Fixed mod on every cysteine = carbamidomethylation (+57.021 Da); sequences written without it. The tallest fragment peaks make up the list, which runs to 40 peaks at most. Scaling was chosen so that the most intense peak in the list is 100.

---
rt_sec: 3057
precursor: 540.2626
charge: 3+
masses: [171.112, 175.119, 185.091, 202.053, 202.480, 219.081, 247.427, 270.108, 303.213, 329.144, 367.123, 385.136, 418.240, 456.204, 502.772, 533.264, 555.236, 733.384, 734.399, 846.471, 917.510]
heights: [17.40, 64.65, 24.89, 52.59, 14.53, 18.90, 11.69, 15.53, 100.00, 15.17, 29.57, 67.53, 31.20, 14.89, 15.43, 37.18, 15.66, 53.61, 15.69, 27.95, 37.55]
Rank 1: AM(ox)PDGDVALSLN(deam)DKR
Confidence in the match: confident
Competing matches: none close
Mods: oxidation on M2 and deamidation on N12 | Elemental formula: C66H111N19O26S | Bond coverage: 8 of 14 | Measured neutral mass: 1617.766 Da | Stretches of unproven order: A1-M2, P3-V7, S10-L11
Fragment annotation:
internal VA	171.112
y1	175.119
b2	219.081
internal PDG	270.108
y2	303.213
internal PDGD	385.136
y3	418.240
y4	533.264
y6	733.384
y7	846.471
y8	917.510

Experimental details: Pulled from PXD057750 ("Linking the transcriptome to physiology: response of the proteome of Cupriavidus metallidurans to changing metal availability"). Taxonomy: Cupriavidus metallidurans CH34. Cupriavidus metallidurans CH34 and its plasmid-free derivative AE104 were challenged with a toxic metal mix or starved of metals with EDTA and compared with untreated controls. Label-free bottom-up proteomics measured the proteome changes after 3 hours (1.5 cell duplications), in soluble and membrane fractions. Sample details: medium: Tris-buffered mineral salt medium with sodium gluconate. Enzyme: trypsin. The fragmentation method was HCD, and the measurements were made on Orbitrap Exploris 480.